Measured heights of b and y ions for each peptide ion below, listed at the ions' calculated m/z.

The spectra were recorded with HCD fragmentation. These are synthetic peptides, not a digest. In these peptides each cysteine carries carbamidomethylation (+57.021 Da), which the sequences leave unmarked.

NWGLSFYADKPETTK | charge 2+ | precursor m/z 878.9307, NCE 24
1. 147.113;16 [y1]
2. 301.130;54 [b2]
3. 358.151;45 [b3]
4. 471.235;36 [b4]
5. 575.304;32 [y5]
6. 703.398;25 [y6]
7. 728.870;100 [y13++]
8. 818.425;25 [y7]
9. 821.909;43 [y14++]
10. 889.463;27 [y8]
11. 1052.526;59 [y9]
12. 1054.463;21 [b9]
13. 1199.594;24 [y10]
14. 1286.626;82 [y11]
15. 1399.710;19 [y12]
16. 1408.653;16 [b12]
17. 1456.732;45 [y13]

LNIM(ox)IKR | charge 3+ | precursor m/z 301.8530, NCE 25
1. 175.119;35 [y1]
2. 208.653;6 [y3++]
3. 228.134;32 [b2]
4. 282.170;46 [y4++]
5. 303.214;19 [y2]
6. 338.712;84 [y5++]
7. 395.734;100 [y6++]
8. 416.298;46 [y3]
9. 563.333;94 [y4]
10. 676.417;6 [y5]

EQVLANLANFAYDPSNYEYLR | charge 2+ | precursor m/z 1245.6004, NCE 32
1. 175.119;7 [y1]
2. 258.108;19 [b2]
3. 288.203;3 [y2]
4. 357.177;18 [b3]
5. 451.266;8 [y3]
6. 470.261;6 [b4]
7. 541.298;5 [b5]
8. 580.309;6 [y4]
9. 655.341;5 [b6]
10. 743.372;5 [y5]
11. 768.425;6 [b7]
12. 839.462;3 [b8]
13. 857.415;3 [y6]
14. 944.447;2 [y7]
15. 1041.500;100 [y8]
16. 1100.573;3 [b10]
17. 1156.527;17 [y9]
18. 1319.590;12 [y10]
19. 1390.627;17 [y11]
20. 1537.696;9 [y12]
21. 1651.739;11 [y13]
22. 1722.776;12 [y14]
23. 1835.860;3 [y15]
24. 1949.903;3 [y16]

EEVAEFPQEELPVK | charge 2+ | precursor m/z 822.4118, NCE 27
1. 147.113;4 [y1]
2. 259.092;35 [b2]
3. 343.234;22 [y3]
4. 358.161;17 [b3]
5. 429.198;9 [b4]
6. 456.318;8 [y4]
7. 470.261;10 [y8++]
8. 543.795;7 [y9++]
9. 558.241;13 [b5]
10. 585.361;4 [y5]
11. 693.369;2 [y12++]
12. 705.309;7 [b6]
13. 714.403;4 [y6]
14. 842.462;3 [y7]
15. 939.515;100 [y8]
16. 1086.583;48 [y9]
17. 1188.505;1 [b10]
18. 1215.626;23 [y10]
19. 1286.663;28 [y11]
20. 1301.590;1 [b11]
21. 1385.731;8 [y12]

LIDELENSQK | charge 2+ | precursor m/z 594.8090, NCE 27
1. 147.113;2 [y1]
2. 227.175;27 [b2]
3. 275.171;2 [y2]
4. 342.202;8 [b3]
5. 362.203;4 [y3]
6. 471.245;7 [b4]
7. 476.246;7 [y4]
8. 538.267;2 [y9++]
9. 584.329;1 [b5]
10. 605.289;14 [y5]
11. 718.373;13 [y6]
12. 847.416;11 [y7]
13. 962.443;100 [y8]
14. 1075.527;7 [y9]

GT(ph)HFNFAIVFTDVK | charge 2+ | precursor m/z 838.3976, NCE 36
1. 147.113;79 [y1]
2. 246.181;100 [y2]
3. 361.208;28 [y3]
4. 462.256;57 [y4]
5. 609.324;66 [y5]
6. 658.297;19 [b11++]
7. 708.393;47 [y6]
8. 821.477;23 [y7]
9. 892.514;26 [y8]
10. 1039.582;21 [y9]
11. 1153.625;29 [y10]
12. 1300.694;19 [y11]

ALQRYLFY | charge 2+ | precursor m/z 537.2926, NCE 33
1. 182.081;100 [y1]
2. 185.128;6 [b2]
3. 313.187;1 [b3]
4. 316.679;1 [b5++]
5. 329.150;20 [y2]
6. 373.221;1 [b6++]
7. 469.288;11 [b4]
8. 632.352;23 [b5]
9. 745.436;51 [b6]
10. 761.398;9 [y5]
11. 889.457;28 [y6]
12. 892.504;30 [b7]
13. 1002.541;2 [y7]

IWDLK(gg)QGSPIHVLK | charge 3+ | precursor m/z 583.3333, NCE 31
1. 147.113;46 [y1]
2. 260.197;34 [y2]
3. 300.171;44 [b2]
4. 353.734;19 [y6++]
5. 359.265;13 [y3]
6. 415.198;49 [b3]
7. 496.324;25 [y4]
8. 610.859;51 [y10++]
9. 667.401;37 [y11++]
10. 706.461;83 [y6]
11. 724.915;98 [y12++]
12. 793.493;14 [y7]
13. 817.954;100 [y13++]
14. 850.515;68 [y8]
15. 978.573;49 [y9]

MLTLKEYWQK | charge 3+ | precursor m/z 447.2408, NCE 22
1. 147.113;3 [y1]
2. 245.132;12 [b2]
3. 346.180;1 [b3]
4. 441.229;22 [y6++]
5. 461.251;3 [y3]
6. 497.771;7 [y7++]
7. 548.295;100 [y8++]
8. 604.837;69 [y9++]
9. 624.314;3 [y4]
10. 753.357;4 [y5]
11. 881.452;5 [y6]

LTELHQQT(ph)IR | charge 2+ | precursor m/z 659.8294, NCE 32
1. 175.119;67 [y1]
2. 215.139;40 [b2]
3. 288.203;100 [y2]
4. 344.182;49 [b3]
5. 431.700;27 [y6++]
6. 488.242;13 [y7++]
7. 552.763;13 [y8++]
8. 594.325;32 [b5]
9. 603.287;24 [y9++]
10. 722.383;26 [b6]
11. 850.442;16 [b7]
12. 862.393;39 [y6]
13. 975.477;13 [y7]
14. 1104.520;8 [y8]

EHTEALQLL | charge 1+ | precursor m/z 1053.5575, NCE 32
1. 132.102;3 [y1]
2. 267.109;73 [b2]
3. 368.156;33 [b3]
4. 373.245;4 [y3]
5. 497.199;43 [b4]
6. 568.236;100 [b5]
7. 681.320;84 [b6]
8. 809.379;62 [b7]
9. 922.463;31 [b8]
10. 924.515;3 [y8]

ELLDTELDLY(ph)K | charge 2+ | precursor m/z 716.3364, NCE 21
1. 147.113;17 [y1]
2. 243.134;40 [b2]
3. 356.218;28 [b3]
4. 390.142;35 [y2]
5. 503.227;15 [y3]
6. 595.273;44 [y9++]
7. 618.253;39 [y4]
8. 731.338;48 [y5]
9. 860.380;45 [y6]
10. 961.428;51 [y7]
11. 1076.455;100 [y8]
12. 1189.539;91 [y9]

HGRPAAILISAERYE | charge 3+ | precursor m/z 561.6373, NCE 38
1. 148.060;7 [y1]
2. 195.088;1 [b2]
3. 260.143;5 [b5++]
4. 295.662;31 [b6++]
5. 311.124;5 [y2]
6. 334.156;2 [y5++]
7. 352.204;51 [b7++]
8. 408.746;28 [b8++]
9. 465.288;2 [b9++]
10. 467.225;12 [y3]
11. 508.804;1 [b10++]
12. 519.279;3 [b5]
13. 590.316;54 [b6]
14. 596.267;11 [y4]
15. 667.305;24 [y5]
16. 703.400;62 [b7]
17. 754.337;100 [y6]
18. 773.423;8 [y14++]
19. 816.484;34 [b8]
20. 867.421;46 [y7]
21. 980.505;14 [y8]
22. 1332.716;1 [y12]

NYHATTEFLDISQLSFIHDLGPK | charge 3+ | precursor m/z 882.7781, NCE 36
1. 147.113;14 [y1]
2. 244.166;32 [y2]
3. 301.187;39 [y3]
4. 390.224;6 [y7++]
5. 414.271;67 [y4]
6. 415.172;70 [b3]
7. 482.712;14 [b8++]
8. 486.210;35 [b4]
9. 507.274;13 [y9++]
10. 529.298;58 [y5]
11. 587.257;30 [b5]
12. 596.767;15 [b10++]
13. 666.357;96 [y6]
14. 688.305;19 [b6]
15. 779.441;40 [y7]
16. 817.348;69 [b7]
17. 926.509;36 [y8]
18. 964.416;80 [b8]
19. 1013.541;100 [y9]
20. 1077.500;15 [b9]
21. 1126.625;40 [y10]
22. 1192.527;72 [b10]
23. 1254.684;13 [y11]
24. 1305.611;9 [b11]
25. 1341.716;41 [y12]
26. 1454.800;8 [y13]